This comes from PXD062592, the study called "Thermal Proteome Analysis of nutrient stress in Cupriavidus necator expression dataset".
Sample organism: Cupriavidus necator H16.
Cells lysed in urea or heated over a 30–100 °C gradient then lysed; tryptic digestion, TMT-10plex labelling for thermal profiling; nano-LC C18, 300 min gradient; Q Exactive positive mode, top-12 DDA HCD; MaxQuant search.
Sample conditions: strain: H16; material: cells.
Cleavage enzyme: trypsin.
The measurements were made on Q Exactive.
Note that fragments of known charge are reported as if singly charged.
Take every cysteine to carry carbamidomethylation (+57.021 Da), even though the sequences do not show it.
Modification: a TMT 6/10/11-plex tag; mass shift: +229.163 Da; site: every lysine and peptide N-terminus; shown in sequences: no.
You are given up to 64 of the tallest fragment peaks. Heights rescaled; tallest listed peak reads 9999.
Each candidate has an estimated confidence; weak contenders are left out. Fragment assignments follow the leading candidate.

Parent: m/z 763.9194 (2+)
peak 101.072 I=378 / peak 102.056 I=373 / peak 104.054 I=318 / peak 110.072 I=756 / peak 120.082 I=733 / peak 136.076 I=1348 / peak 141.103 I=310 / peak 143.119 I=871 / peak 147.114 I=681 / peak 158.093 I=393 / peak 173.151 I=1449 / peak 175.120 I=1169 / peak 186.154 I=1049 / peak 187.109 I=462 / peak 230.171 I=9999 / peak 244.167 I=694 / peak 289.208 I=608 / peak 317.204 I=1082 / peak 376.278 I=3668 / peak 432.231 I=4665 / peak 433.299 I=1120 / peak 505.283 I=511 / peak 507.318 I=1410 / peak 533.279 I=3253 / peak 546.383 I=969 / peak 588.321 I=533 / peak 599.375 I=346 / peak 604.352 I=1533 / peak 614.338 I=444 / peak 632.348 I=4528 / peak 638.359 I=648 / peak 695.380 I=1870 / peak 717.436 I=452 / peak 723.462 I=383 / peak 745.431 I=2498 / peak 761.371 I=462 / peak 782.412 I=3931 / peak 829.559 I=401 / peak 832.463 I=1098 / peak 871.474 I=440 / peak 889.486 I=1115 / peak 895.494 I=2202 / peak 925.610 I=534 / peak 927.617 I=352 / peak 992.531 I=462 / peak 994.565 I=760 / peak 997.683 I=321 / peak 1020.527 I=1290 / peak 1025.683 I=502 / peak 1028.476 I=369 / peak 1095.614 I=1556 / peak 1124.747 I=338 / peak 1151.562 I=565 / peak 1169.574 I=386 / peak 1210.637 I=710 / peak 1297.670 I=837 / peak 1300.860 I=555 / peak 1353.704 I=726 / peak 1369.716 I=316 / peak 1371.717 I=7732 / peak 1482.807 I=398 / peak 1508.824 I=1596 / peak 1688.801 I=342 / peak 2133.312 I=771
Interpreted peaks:
104.054,imm. M
230.171,tag ion
289.208,a1
317.204,b1
376.278,y1
432.231,b2
505.283,a3
507.318,y2
533.279,b3
604.352,a4
614.338,b4-H2O
632.348,b4
638.359,y3
695.380,y4
717.436,a5
745.431,b5
782.412,y5
832.463,b6
871.474,b7-H2O
889.486,b7
895.494,y6
992.531,a8
994.565,y7
1020.527,b8
1095.614,y8
1151.562,b9
1210.637,y9
Potential peptides:
* SDTVISGMMK (prob. 99%)
Modified residues: only the fixed ones; Monoisotopic mass: 1525.8250 Da; Bonds covered: 9 of 9; Species: Cupriavidus necator